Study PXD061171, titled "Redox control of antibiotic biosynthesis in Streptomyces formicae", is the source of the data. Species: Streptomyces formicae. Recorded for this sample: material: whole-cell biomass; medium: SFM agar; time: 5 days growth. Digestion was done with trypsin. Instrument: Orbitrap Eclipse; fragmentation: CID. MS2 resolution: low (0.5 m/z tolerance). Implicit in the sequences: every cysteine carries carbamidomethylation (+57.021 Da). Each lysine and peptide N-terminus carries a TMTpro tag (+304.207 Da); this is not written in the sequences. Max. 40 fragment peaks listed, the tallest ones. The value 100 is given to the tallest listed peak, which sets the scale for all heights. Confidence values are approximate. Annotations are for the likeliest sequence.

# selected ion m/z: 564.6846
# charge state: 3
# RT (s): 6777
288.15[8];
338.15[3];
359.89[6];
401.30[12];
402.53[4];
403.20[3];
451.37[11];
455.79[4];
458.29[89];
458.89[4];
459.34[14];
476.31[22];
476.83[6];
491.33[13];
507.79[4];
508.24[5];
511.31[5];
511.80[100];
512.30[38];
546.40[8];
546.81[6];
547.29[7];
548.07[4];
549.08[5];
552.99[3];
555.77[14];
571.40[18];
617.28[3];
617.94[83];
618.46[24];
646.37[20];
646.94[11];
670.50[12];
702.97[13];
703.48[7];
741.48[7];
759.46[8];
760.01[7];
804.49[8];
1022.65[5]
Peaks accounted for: 511.80 [b7(2+)] | 458.29 [y4] | 617.94 [b9(2+)] | 476.31 [b6(2+)] | 646.37 [b10(2+)] | 571.40 [y5] | 702.97 [b11(2+)] | 670.50 [y6] | 401.30 [y3] | 804.49 [b5] | 759.46 [b12(2+)] | 288.15 [y2] | 741.48 [y7] | 1022.65 [b7]
Peptide call: SGILEFAVLGLLR (confident)
Modified residues: only the fixed ones
Error: +0.8 ppm
Backbone bonds with an ion: 8 of 12
Residues the ladder does not order: S1-E5